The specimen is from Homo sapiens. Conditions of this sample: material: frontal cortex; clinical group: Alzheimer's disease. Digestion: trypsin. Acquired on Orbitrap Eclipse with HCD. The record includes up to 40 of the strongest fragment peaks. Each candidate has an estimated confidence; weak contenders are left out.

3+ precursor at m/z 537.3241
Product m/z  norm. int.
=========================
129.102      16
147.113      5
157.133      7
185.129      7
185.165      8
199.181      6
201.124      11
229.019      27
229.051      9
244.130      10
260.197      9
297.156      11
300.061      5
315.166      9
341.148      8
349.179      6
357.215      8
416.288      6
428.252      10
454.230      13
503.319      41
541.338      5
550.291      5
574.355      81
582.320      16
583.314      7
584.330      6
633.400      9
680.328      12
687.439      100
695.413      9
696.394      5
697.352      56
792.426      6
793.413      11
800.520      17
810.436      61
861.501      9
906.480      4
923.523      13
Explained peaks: 147.11 y_1 +K, 260.20 y_2 +L, 416.29 y_3 +K[+27.9949], 503.32 y_4 +S, 574.36 y_5 +A, 687.44 y_6 +L, 800.52 y_7 +L, 357.22 b_3 +DLK, 583.31 b_5 +PE, 697.35 b_6 +N, 349.18 b_6²⁺, 810.44 b_7 +L, 923.52 b_8 +L, 129.10 y_1-H2O, 680.33 b_6-NH3, 792.43 b_7-H2O, 793.41 b_7-NH3, 201.12 a_2, 157.13 int(LA-CO), 185.13 int(LA), 244.13 int(SK[+27.9949]), 297.16 int(ASK[+27.9949]-H2O), 315.17 int(ASK[+27.9949]), 341.15 int(PEN), 428.25 int(LASK[+27.9949]), 454.23 int(PENL)
Matches:
#1 DLKPENLLLASK[+27.9949]LK 0.90
Calculated monoisotopic mass: 1608.9451 Da
Mass error: +3.4 ppm
Backbone bonds with an ion: 10 of 13
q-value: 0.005
Source protein: Calcium/calmodulin-dependent protein kinase type II subunit alpha (CAMK2A, Q9UQM7)
Protein positions: 135-148
Observed mass: 1608.950 Da